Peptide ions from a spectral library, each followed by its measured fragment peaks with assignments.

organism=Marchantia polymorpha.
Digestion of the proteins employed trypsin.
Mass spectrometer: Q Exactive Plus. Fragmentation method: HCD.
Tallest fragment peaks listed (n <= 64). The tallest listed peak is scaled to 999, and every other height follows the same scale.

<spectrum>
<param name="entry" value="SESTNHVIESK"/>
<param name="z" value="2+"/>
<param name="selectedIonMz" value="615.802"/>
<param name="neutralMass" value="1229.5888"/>
<x>110.071 122.081 126.055 129.102 130.086 139.072 147.113 154.050 171.076 173.092 175.119 189.087 199.105 215.138 216.133 217.082 234.122 234.144 272.171 286.103 304.112 345.176 363.184 387.149 413.720 440.674 449.681 464.246 466.670 473.150 475.101 476.272 482.156 498.265 498.756 499.236 507.763 539.250 563.277 572.288 575.333 583.803 597.291 598.276 606.799 607.291 607.784 628.265 652.331 656.263 704.383 712.388 755.332 781.373 826.429 868.425 927.474 980.427 997.458 998.443 1014.516 1015.504 1038.507 1102.469</x>
<relInt>48 81 47 404 84 41 266 62 95 65 162 470 47 61 151 430 41 674 999 47 75 185 128 65 54 70 46 84 65 86 42 163 63 41 97 44 441 94 43 66 127 132 72 64 152 165 79 76 42 188 90 114 231 79 117 225 85 42 218 92 286 111 42 42</relInt>
<ion>"imm H" "" "" "y(1)-H2O" "y(1)-NH3" "" "y(1)" "" "" "" "" "a(2)" "" "" "y(2)-H2O" "b(2)" "" "y(2)" "" "b(3)-H2O" "b(3)" "y(3)-H2O" "y(3)" "b(4)-H2O" "y(7)++" "" "" "y(8)++" "" "" "" "y(4)" "" "" "y(9)-H2O++" "b(9)++" "y(9)++" "" "y(10)-H2O++" "y(10)++" "y(5)" "" "" "" "p-H2O++" "p-NH3++" "" "a(6)" "" "b(6)" "" "y(6)" "b(7)" "" "y(7)" "b(8)" "y(8)" "b(9)-NH3" "b(9)" "" "y(9)" "" "" ""</ion>
</spectrum>
Assignment confidence: 99%

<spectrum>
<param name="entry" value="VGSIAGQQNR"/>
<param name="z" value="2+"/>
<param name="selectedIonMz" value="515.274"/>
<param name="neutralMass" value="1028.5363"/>
<x>101.071 102.056 104.071 110.072 112.087 115.087 122.082 129.102 130.086 136.076 139.073 147.113 149.023 155.118 157.097 159.076 171.114 173.092 173.128 175.119 183.113 185.128 186.123 199.108 201.123 211.105 226.118 230.151 240.134 242.148 244.129 256.165 258.144 289.162 297.156 302.132 304.159 311.174 311.206 313.260 329.183 329.217 339.202 385.210 400.196 417.219 430.230 444.243 470.260 474.108 480.244 497.310 498.255 506.266 545.275 585.274 602.300 656.308 673.336 682.581 786.420 873.449 930.474 931.464</x>
<relInt>51 48 45 57 32 40 62 283 49 36 43 113 44 79 177 33 31 43 192 163 45 44 41 36 96 39 165 33 103 50 221 59 85 33 43 50 39 40 113 38 85 64 64 38 33 87 35 68 65 35 34 34 89 47 66 41 639 78 999 35 134 88 202 63</relInt>
<ion>"imm Q" "" "" "" "imm R-NH3" "" "" "a(2)" "" "" "" "" "" "" "b(2)" "" "" "" "SI-CO internal" "y(1)" "SI-H2O internal" "IA internal" "" "" "SI internal" "" "b(3)-H2O" "" "GSI-H2O internal" "IAG internal" "b(3)" "" "GSI internal" "y(2)" "" "" "" "" "" "" "GSIA internal" "" "b(4)-H2O" "" "y(3)-NH3" "y(3)" "" "" "" "" "" "" "" "p-H2O++" "y(4)" "y(5)-NH3" "y(5)" "y(6)-NH3" "y(6)" "" "y(7)" "y(8)" "y(9)" ""</ion>
</spectrum>
Assignment confidence: 99%

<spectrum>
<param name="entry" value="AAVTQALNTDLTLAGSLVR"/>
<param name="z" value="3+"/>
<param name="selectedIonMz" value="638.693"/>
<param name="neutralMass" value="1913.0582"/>
<x>102.055 115.086 120.081 129.066 129.102 130.086 136.075 143.081 147.112 155.082 155.117 157.133 173.128 175.118 183.112 185.128 187.143 191.118 197.128 199.179 200.139 201.122 215.138 216.097 217.082 218.149 219.112 227.174 228.134 230.113 242.150 257.158 270.143 301.150 311.171 325.184 329.180 343.196 442.264 471.255 474.302 531.245 531.323 542.291 602.359 651.357 655.375 715.442 732.371 805.398 816.489 831.435 844.460 848.516 883.515 929.571 976.477 985.487 1032.523 1065.545 1145.640 1181.607 1301.690 1671.595</x>
<relInt>80 53 281 45 62 56 96 98 105 49 58 94 92 140 79 58 134 54 166 47 292 128 119 94 46 56 77 47 153 77 165 54 73 89 46 63 71 100 146 64 152 69 970 118 999 150 104 388 64 49 314 53 101 54 91 78 68 117 75 48 48 56 77 45</relInt>
<ion>"" "a(2)" "" "AG internal" "" "" "" "b(2)" "" "" "" "AL-CO internal" "VT-CO internal" "y(1)" "VT-H2O internal" "AL internal" "LT-CO internal" "" "LT-H2O internal" "" "LN-CO internal" "VT internal" "LT internal" "NT internal" "TD internal" "" "" "" "LN internal" "TQ internal" "b(3)" "y(2)-NH3" "" "TQA internal" "VTQ-H2O internal" "b(4)-H2O" "VTQ internal" "b(4)" "" "b(5)" "y(4)" "" "y(5)" "b(6)" "y(6)" "" "b(7)" "y(7)" "" "" "y(8)" "" "" "" "" "y(9)" "" "b(10)" "" "" "y(11)" "b(12)-H2O" "" ""</ion>
</spectrum>
Assignment confidence: 99%

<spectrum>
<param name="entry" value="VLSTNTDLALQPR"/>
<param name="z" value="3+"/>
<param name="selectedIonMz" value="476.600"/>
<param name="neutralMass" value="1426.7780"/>
<x>101.071 102.055 107.049 119.049 120.081 129.102 130.065 130.086 136.075 147.044 147.113 149.045 157.133 167.055 170.059 171.113 173.128 175.119 182.080 183.148 185.165 187.107 192.101 201.123 211.143 213.159 217.133 221.084 225.042 229.153 239.094 242.149 255.145 267.148 272.172 288.201 295.102 295.143 299.061 306.158 306.588 313.113 329.148 360.155 369.121 384.657 385.255 400.229 416.260 420.201 513.313 566.244 581.152 583.264 584.350 611.161 654.301 697.434 707.366 731.353 742.339 751.415 812.456 854.440</x>
<relInt>68 104 79 61 761 137 55 86 999 220 185 55 80 156 69 55 351 369 66 86 299 73 67 167 68 135 130 69 145 195 434 66 97 956 204 91 331 237 217 79 154 91 169 68 383 96 126 183 149 434 379 64 61 509 376 160 99 138 91 89 136 238 58 92</relInt>
<ion>"imm Q" "" "" "" "" "" "" "" "" "" "" "" "" "" "" "" "" "y(1)" "" "" "a(2)" "" "" "" "" "b(2)" "" "" "" "" "" "" "y(2)-NH3" "" "y(2)" "" "" "" "" "" "" "" "" "" "" "" "" "y(3)" "" "" "y(4)" "" "" "" "y(5)" "" "" "y(6)" "" "b(7)" "" "" "y(7)" ""</ion>
</spectrum>
Assignment confidence: 99%

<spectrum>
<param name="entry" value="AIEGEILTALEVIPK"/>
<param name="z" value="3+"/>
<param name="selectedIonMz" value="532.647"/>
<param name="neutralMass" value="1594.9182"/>
<x>101.002 118.608 120.080 122.020 129.101 145.096 157.133 167.055 169.059 169.145 185.127 197.128 215.139 221.084 225.042 239.093 243.133 244.164 295.104 299.060 300.155 314.168 316.113 332.837 348.437 348.599 355.068 357.248 401.199 429.200 455.212 456.314 500.232 514.283 585.352 613.312 683.520 683.992 692.926 698.442 769.478 803.273 870.526 959.227 1068.223</x>
<relInt>71 73 76 61 121 93 999 96 81 69 347 102 81 84 193 589 164 823 153 228 125 133 209 69 73 77 75 76 68 90 79 73 255 120 171 106 90 91 77 266 204 78 230 84 92</relInt>
<ion>"" "" "" "" "y(1)-H2O" "" "a(2)" "" "" "" "b(2)" "LT-H2O internal" "LT internal" "" "" "" "IE internal" "y(2)" "" "" "IEG internal" "b(3)" "EGE internal" "" "" "" "" "y(3)" "" "" "" "y(4)" "b(5)" "" "y(5)" "b(6)" "" "" "" "y(6)" "y(7)" "" "y(8)" "" ""</ion>
</spectrum>
Assignment confidence: 99%